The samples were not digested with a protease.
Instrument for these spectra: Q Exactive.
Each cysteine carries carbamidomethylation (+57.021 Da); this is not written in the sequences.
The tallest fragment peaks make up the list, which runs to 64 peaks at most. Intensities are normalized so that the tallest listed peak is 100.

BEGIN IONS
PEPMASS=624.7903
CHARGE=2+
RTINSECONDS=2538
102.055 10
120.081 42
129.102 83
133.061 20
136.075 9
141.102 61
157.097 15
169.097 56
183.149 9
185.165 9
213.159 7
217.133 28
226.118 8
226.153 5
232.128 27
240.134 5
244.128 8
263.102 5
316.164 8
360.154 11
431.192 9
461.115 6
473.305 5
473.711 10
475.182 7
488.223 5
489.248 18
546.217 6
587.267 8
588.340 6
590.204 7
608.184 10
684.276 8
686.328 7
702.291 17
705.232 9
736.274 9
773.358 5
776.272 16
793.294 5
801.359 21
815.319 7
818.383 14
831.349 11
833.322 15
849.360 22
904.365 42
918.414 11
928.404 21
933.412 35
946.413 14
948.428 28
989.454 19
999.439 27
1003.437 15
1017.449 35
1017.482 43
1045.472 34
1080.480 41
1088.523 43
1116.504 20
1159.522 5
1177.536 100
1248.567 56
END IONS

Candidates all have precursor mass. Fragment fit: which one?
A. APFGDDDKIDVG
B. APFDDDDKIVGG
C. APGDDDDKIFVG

B, i.e. APFDDDDKIVGG. A count of matched b and y ions gives 7 for A, 17 for B and 5 for C.

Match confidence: firm
Assigned peaks: y2 (133.061), y3 (232.128), y5 (473.305), y6 (588.340), y8 (818.383), y9 (933.412), y10 (1080.480), y11 (1177.536), b2 (169.097), b3 (316.164), b4 (431.192), b5 (546.217), b7 (776.272), b8 (904.365), b9 (1017.449), b10 (1116.504), b11++ (587.267), y7-NH3 (686.328), y8-NH3 (801.359), y11-H2O (1159.522), b9-H2O (999.439), a2 (141.102), a9 (989.454), a10 (1088.523), parent (1248.567), internal VG-CO (129.102), internal VG (157.097), internal IV-CO (185.165), internal IV (213.159), internal DK (244.128), internal FD (263.102), internal PFD (360.154), internal DDDD (461.115), internal PFDD (475.182), internal PFDDD (590.204), internal PFDDDD (705.232), Imm-F (120.081)